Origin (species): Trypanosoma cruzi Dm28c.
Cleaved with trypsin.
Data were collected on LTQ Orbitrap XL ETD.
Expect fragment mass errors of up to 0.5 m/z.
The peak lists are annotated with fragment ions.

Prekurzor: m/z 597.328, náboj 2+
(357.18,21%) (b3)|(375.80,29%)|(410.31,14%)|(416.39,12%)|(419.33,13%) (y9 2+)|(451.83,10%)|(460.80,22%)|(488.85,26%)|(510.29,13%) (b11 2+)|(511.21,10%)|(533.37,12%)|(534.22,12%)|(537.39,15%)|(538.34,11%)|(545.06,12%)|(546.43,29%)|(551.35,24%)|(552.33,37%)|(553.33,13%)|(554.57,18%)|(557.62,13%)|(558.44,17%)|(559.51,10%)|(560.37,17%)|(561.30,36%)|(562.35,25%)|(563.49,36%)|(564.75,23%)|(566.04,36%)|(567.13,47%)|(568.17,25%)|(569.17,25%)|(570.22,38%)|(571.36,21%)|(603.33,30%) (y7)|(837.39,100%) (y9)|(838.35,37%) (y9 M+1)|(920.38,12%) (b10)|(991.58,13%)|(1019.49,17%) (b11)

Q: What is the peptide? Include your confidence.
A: VTRPHGGSGAVR [99%]